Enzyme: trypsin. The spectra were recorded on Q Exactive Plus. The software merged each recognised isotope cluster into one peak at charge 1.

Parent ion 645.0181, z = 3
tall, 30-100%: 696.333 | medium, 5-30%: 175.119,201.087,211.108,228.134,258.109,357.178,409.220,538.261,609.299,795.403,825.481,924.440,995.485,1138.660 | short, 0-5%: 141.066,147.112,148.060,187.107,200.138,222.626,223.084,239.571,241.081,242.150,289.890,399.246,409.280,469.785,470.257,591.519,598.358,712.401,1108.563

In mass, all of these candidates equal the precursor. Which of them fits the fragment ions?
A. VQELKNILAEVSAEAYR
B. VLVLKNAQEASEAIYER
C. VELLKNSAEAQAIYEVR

Choice A, VQELKNILAEVSAEAYR.

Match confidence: confident
Matched peaks:
| m/z | ion |
|---|---|
| 175.119 | y1+ |
| 187.107 | internal VS |
| 200.138 | a2+ |
| 201.087 | internal AE |
| 211.108 | b2-NH3+ |
| 228.134 | b2+ |
| 258.109 | internal QE |
| 357.178 | b3+ |
| 409.220 | y3+ |
| 469.785 | b8++ |
| 470.257 | b4+ |
| 538.261 | y4+ |
| 598.358 | b5+ |
| 609.299 | y5+ |
| 696.333 | y6+ |
| 712.401 | b6+ |
| 795.403 | y7+ |
| 825.481 | b7+ |
| 924.440 | y8+ |
| 995.485 | y9+ |
| 1108.563 | y10+ |
| 1138.660 | b10+ |